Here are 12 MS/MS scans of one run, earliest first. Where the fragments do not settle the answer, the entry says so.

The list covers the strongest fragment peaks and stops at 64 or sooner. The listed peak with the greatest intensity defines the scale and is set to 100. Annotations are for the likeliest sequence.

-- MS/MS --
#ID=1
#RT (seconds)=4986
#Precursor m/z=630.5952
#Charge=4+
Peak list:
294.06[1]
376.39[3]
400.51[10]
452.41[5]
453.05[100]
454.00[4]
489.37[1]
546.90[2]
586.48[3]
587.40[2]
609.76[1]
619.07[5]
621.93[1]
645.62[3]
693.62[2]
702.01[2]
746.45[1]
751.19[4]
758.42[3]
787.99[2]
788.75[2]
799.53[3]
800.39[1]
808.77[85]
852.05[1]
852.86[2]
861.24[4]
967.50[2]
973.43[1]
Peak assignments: none
Peptide: none found

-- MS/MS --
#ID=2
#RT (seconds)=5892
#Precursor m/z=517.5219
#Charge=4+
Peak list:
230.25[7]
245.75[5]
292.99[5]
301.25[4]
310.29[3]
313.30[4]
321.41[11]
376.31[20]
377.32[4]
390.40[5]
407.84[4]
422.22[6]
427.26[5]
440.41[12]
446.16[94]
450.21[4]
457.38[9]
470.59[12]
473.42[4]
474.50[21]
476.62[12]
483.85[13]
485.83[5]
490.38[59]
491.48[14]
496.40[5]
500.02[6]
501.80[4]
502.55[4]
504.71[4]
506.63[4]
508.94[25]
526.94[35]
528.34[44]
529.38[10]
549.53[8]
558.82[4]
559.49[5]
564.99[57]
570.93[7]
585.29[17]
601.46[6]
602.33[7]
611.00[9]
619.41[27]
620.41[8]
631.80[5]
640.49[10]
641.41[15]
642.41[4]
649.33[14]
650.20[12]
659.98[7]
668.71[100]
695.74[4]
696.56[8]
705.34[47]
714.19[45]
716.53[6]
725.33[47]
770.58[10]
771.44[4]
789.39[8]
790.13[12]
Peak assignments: 301.25 = a1 | 321.41 = b4++ | 376.31 = y1 | 377.32 = y1 isotope | 457.38 = b2 | 485.83 = b7++ | 490.38 = y2 | 491.48 = y2 isotope | 528.34 = b3 | 529.38 = b3 isotope | 585.29 = y8++ | 602.33 = y3-NH3 | 619.41 = y3 | 620.41 = y3 isotope | 640.49 = y9-H2O++ | 641.41 = b4 | 642.41 = b4 isotope | 649.33 = y9++ | 668.71 = b10++ | 714.19 = y10++ | 725.33 = b11++ | 770.58 = y11++ or b5 | 789.39 = b12++
Peptide: (+229.16)-VQALEEANNDLENK(+229.16) plus a sodium ion in place of a proton (+21.982 Da), site not determined, probability 90%
From protein: Keratin, type I cytoskeletal 9 (KRT9, P35527)

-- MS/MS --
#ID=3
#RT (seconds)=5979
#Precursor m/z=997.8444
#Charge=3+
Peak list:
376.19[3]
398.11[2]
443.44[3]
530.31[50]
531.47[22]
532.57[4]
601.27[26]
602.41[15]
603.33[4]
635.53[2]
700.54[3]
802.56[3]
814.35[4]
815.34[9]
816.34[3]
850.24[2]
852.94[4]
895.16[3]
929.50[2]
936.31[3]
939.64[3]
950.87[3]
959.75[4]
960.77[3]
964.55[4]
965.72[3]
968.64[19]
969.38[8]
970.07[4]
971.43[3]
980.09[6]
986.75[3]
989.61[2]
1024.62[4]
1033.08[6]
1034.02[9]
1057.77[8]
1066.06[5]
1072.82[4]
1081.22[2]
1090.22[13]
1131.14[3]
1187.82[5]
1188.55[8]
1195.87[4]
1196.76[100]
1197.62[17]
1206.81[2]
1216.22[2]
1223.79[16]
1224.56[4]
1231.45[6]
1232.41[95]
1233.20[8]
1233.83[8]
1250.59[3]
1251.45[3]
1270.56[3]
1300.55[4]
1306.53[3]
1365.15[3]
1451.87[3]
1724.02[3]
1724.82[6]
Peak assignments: 376.19 = y1 | 530.31 = y3 | 531.47 = y3 isotope | 601.27 = y4 | 700.54 = y5 | 850.24 = b5 | 964.55 = y17++ | 968.64 = b16++ | 1033.08 = b17++ | 1232.41 = b9-H2O | 1250.59 = b9 | 1251.45 = b9 isotope
Peptide: (+229.16)-EEM(+15.99)SQLTGQ(+0.98)NSGDVNVEINVAPGK(+229.16), probability 45%; else (+229.16)-EEM(+15.99)SQLTGQNSGDVN(+0.98)VEINVAPGK(+229.16), probability 20%; else (+229.16)-EEM(+15.99)SQLTGQN(+0.98)SGDVNVEINVAPGK(+229.16), probability 10%; else (+229.16)-EEM(+15.99)SQ(+0.98)LTGQNSGDVNVEINVAPGK(+229.16), probability 5%
Same sequence; the site is what is uncertain.

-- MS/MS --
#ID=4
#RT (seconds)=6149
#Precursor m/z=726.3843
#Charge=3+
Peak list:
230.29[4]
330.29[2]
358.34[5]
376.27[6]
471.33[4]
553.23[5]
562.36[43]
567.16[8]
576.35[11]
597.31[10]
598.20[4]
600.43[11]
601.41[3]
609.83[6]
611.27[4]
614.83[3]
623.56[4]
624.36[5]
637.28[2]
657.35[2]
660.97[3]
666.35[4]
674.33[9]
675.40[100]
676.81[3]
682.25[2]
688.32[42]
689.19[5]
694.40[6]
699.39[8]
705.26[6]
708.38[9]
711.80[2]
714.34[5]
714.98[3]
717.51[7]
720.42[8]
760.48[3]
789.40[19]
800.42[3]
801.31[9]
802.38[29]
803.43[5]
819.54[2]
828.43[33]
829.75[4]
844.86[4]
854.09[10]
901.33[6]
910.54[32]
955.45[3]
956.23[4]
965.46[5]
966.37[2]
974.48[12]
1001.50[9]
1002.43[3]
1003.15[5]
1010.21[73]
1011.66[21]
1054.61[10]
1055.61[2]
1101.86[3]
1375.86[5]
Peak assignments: 330.29 = a1 | 376.27 = y1 | 471.33 = b2 | 562.36 = y8++ | 576.35 = y3 | 600.43 = b3 | 601.41 = b3 isotope | 666.35 = y10-H2O++ | 675.40 = y10++ | 688.32 = b10++ | 699.39 = b4 | 705.26 = y4 | 720.42 = p-H2O+++ | 789.40 = y12++ | 800.42 = a5 | 801.31 = b12++ | 802.38 = y5 | 803.43 = y5 isotope | 828.43 = b5 | 854.09 = y13++ | 910.54 = y14++ | 1054.61 = b7 | 1055.61 = b7 isotope
Peptide: (+229.16)-QLEVEPEGLEPEAEK(+229.16) and a sodium ion in place of a proton (+21.982 Da), position not fixed by the fragments, probability 90%
From protein: Lon protease homolog, mitochondrial (Lonp1, Q8CGK3)

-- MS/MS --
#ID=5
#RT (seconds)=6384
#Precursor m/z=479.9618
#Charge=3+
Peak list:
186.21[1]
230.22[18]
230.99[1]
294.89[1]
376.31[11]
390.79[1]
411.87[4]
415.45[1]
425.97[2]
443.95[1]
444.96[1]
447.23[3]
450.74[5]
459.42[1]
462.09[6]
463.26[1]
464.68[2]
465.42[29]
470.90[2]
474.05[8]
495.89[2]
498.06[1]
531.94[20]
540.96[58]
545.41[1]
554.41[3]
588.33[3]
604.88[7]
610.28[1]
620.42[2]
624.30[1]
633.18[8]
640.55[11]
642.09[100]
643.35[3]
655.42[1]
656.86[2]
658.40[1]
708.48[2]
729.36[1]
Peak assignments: 376.31 = y1 | 447.23 = y6++ | 474.05 = p-H2O+++ | 531.94 = b8++ | 554.41 = y8++ | 640.55 = b4-H2O
Peptide: (+229.16)-TITIAVPDK(+229.16), carrying a sodium ion in place of a proton (+21.982 Da) at an undetermined site, probability 40%

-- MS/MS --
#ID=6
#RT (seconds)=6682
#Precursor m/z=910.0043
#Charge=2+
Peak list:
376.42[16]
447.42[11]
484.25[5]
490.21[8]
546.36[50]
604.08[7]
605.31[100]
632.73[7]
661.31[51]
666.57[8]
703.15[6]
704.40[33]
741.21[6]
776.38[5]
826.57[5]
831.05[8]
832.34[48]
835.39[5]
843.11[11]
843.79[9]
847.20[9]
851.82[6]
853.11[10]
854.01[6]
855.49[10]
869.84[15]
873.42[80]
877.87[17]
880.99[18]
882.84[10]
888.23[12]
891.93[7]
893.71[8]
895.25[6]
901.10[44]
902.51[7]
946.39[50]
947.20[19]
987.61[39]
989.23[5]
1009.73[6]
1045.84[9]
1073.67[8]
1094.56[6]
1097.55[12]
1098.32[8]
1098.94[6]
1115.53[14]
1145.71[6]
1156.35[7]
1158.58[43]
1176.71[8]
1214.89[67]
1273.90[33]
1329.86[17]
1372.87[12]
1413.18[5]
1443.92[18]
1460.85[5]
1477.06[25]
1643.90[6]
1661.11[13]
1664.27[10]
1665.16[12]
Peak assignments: 376.42 = y1 | 447.42 = y2 | 490.21 = b2 | 546.36 = y3 | 605.31 = b3 | 661.31 = y4 | 704.40 = b4 | 776.38 = y5 | 832.34 = b5 | 855.49 = y6-H2O | 873.42 = y6 | 901.10 = p-H2O++ | 946.39 = b6 | 947.20 = b6 isotope | 987.61 = y7 | 1097.55 = y8-H2O | 1115.53 = y8 | 1158.58 = b8 | 1214.89 = y9 | 1273.90 = b9 | 1329.86 = y10 | 1372.87 = b10 | 1443.92 = b11
Peptide: (+229.16)-IFDVQNPDDVAK(+229.16), probability 99%
Elemental formula: C76[13C]8H133N17[15N]2O25
From protein: Platelet glycoprotein 4 (Cd36, Q08857)

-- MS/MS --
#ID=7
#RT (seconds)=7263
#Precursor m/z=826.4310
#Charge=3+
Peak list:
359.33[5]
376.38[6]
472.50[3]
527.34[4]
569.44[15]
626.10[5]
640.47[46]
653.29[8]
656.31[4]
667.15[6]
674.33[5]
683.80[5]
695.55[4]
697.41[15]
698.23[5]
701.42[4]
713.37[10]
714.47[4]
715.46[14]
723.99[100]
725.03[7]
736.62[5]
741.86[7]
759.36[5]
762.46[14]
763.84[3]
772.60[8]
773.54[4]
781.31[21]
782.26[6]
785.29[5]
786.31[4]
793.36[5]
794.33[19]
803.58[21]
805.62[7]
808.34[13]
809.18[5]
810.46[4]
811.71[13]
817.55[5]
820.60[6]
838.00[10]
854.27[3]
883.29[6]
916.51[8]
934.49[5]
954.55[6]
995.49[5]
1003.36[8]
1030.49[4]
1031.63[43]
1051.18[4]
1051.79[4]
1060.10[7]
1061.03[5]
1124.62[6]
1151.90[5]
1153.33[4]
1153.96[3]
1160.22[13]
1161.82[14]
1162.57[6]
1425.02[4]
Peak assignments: none
Peptide: no reliable match

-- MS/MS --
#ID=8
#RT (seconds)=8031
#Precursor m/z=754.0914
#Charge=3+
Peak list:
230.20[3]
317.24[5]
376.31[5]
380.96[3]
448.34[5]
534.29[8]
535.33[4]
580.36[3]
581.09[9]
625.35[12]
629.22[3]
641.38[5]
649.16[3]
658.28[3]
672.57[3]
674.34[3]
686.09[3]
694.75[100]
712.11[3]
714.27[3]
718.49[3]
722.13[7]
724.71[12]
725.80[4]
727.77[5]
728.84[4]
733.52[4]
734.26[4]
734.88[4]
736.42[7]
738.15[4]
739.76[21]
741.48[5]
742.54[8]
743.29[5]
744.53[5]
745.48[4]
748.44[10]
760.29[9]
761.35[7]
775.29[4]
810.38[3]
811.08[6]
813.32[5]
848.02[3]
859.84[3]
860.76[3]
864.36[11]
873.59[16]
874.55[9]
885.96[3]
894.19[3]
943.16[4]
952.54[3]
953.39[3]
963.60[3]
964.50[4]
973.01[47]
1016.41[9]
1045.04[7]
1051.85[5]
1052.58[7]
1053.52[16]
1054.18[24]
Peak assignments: 317.24 = b1 | 376.31 = y1 | 534.29 = y3 | 641.38 = b4 | 694.75 = b11++ | 724.71 = y11++ | 748.44 = p-H2O+++ | 760.29 = y5 | 813.32 = b6 | 864.36 = b14++ | 873.59 = y6 | 874.55 = y6 isotope | 973.01 = y16++
Peptide: (+229.16)-SPQVATPLNLDLPESAK(+229.16) with a sodium ion in place of a proton (+21.982 Da); the site is not settled, probability 90%
From protein: Proton-coupled amino acid transporter 2 (Slc36a2, Q8BHK3)

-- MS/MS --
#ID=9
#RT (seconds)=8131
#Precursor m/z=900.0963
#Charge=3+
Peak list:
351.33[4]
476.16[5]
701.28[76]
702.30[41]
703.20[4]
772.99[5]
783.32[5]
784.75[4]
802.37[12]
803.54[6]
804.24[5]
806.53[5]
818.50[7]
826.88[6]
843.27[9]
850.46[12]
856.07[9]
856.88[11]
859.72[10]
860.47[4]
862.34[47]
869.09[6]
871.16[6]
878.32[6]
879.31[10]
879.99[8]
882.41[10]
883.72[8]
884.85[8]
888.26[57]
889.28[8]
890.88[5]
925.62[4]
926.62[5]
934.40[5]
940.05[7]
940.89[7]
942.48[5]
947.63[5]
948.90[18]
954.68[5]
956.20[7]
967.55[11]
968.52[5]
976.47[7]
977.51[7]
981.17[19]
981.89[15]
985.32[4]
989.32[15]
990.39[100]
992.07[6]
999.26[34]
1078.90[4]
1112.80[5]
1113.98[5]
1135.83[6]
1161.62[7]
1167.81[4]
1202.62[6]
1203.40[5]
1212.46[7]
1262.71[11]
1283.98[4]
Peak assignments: 476.16 = y4 | 701.28 = y6 | 702.30 = y6 isotope | 802.37 = y7 | 843.27 = b7-H2O | 948.90 = b17++ | 989.32 = y9-NH3 | 990.39 = b18-H2O++ | 999.26 = b18++ | 1262.71 = b23++
Peptide: [+229.1629]-PGCFVAGADINMLSSCTTPQEATR, probability 70%

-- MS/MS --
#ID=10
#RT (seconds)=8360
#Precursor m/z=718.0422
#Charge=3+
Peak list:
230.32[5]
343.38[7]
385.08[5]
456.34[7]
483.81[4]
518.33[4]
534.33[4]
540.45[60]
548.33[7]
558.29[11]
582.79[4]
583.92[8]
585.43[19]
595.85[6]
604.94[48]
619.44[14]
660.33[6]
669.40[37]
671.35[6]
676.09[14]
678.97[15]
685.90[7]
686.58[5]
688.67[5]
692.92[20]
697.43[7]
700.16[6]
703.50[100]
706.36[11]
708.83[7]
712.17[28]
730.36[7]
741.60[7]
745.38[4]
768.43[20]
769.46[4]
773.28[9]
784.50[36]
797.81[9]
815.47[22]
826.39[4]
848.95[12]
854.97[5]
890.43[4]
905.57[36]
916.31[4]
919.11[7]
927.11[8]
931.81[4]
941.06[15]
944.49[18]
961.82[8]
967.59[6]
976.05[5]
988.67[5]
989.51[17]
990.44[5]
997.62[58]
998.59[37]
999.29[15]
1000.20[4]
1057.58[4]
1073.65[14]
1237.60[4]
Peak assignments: 343.38 = b1 | 456.34 = b2 | 558.29 = y6 | 585.43 = b3 | 604.94 = y12++ | 619.44 = b9++ | 660.33 = y13-H2O++ | 669.40 = y13++ | 671.35 = y7 | 692.92 = b10++ | 712.17 = p-H2O+++ | 741.60 = b11++ | 768.43 = y8 | 769.46 = y8 isotope | 784.50 = y15++ | 797.81 = b12++ | 815.47 = b5 | 826.39 = b13++ | 848.95 = y16++ | 854.97 = b14++ | 890.43 = b15++ | 905.57 = y17++ | 941.06 = b16++ | 944.49 = b6 | 989.51 = b17++ | 1057.58 = y11 | 1237.60 = b9
Peptide: (+229.16)-LLETEEEAAFPLGGATPR plus a sodium ion in place of a proton (+21.982 Da), site not determined, probability 90%
From protein: Amine oxidase [copper-containing] 3 (Aoc3, O70423)

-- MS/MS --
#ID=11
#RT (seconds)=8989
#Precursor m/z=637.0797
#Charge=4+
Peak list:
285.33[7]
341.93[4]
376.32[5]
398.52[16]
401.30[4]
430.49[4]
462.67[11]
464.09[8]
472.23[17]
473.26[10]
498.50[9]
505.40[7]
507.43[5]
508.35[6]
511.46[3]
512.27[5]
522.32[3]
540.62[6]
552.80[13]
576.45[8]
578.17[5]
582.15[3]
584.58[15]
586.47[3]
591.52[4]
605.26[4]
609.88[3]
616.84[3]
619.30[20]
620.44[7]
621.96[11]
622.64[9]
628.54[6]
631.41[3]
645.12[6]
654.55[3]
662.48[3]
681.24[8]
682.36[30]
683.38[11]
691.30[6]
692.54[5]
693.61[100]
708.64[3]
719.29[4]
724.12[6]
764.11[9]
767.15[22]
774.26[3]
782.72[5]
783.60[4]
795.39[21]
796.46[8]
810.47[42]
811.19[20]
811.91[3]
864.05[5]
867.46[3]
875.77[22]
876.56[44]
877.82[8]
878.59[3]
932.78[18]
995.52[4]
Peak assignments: none
Peptide: unassigned

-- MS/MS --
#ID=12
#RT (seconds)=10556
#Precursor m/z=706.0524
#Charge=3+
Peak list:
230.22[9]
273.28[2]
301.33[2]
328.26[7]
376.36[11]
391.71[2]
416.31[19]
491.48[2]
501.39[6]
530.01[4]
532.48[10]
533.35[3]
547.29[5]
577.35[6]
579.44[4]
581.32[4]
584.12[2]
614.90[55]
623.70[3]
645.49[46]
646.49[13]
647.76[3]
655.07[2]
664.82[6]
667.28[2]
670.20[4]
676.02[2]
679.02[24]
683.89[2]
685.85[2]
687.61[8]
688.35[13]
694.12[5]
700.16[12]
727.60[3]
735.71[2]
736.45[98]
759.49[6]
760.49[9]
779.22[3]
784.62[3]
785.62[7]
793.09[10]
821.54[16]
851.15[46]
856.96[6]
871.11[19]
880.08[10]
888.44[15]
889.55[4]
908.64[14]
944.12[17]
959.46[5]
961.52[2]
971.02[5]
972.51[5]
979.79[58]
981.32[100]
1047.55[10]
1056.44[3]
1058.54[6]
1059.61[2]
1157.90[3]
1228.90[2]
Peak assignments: 273.28 = a1 | 301.33 = b1 | 376.36 = y1 | 416.31 = b2 | 532.48 = y3 | 533.35 = y3 isotope | 547.29 = b3 | 579.44 = y8++ | 614.90 = y9++ | 645.49 = y4 | 679.02 = b10++ | 700.16 = p-H2O+++ | 759.49 = b5 | 760.49 = y5 | 785.62 = y12++ | 793.09 = b12++ | 821.54 = b13++ | 851.15 = y13++ | 871.11 = b14++ | 888.44 = b6 | 889.55 = b6 isotope | 908.64 = y14++ | 959.46 = b7 | 1157.90 = y8 | 1228.90 = y9
Peptide: (+229.16)-ADMVIEAVFEDLGVK(+229.16) with a sodium ion in place of a proton (+21.982 Da); the site is not settled, probability 90%
From protein: Trifunctional enzyme subunit alpha, mitochondrial (Hadha, Q8BMS1)

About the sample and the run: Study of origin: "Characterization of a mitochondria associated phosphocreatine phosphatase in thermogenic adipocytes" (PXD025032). Origin (species): Mus musculus. Proteolytic enzyme: trypsin. The spectra come from Orbitrap Fusion Lumos, and fragmentation was by CID. Expect fragment mass errors of up to 0.5 m/z.